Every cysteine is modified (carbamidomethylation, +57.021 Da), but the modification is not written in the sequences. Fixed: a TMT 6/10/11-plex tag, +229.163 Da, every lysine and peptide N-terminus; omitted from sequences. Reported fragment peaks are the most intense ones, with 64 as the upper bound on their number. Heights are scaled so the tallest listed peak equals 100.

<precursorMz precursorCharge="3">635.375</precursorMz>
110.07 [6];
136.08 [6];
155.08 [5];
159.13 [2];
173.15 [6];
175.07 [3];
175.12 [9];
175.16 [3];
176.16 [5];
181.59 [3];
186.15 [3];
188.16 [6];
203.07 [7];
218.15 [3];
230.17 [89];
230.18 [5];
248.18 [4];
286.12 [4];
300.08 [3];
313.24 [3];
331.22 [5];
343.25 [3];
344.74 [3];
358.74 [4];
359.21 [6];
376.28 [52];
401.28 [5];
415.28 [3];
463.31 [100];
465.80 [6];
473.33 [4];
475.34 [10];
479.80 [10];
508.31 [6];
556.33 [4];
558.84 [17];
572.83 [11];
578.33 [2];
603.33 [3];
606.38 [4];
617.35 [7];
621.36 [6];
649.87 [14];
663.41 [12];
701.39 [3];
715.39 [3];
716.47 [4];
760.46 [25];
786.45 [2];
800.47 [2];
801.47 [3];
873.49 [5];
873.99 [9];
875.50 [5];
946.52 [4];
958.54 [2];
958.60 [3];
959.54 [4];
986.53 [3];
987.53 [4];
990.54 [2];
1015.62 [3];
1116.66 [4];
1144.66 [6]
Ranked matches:
- EKLEGEPGMVK - 99%
Share of listed intensity explained: 50%
Measured neutral mass: 1903.103 Da
Residues whose order the peaks leave open: none
Peak identities: whole tag (230.17); int. PGM (286.12); a1 (331.22); b2++ (358.74); b1 (359.21); y1 (376.28); b3++ (415.28); y2 (475.34); b4++ (479.80); b5++ (508.31); b6++ (572.83); y3 (606.38); b7++ (621.36); b8++ (649.87); y4 (663.41); b9++ (715.39); b2 (716.47); y5 (760.46); y7 (946.52); b4 (958.60); b5 (1015.62); a6 (1116.66); b6 (1144.66)

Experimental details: The sample is from Sus scrofa domesticus. Lung proteins extracted by boiling in SDS/NP-40 lysis buffer, BCA and in-gel quantitation, TMT 11-plex labelling, peptide fractionation, Orbitrap LC-MS with MS2, SPS-MS3 or RTS-MS3 acquisition. Experimental condition: material: lung tissue; tmt mix: control and hydrogen sulfide inhalation lung samples; fraction: fraction 4. Protease: trypsin. Measured on Orbitrap Fusion Lumos (HCD).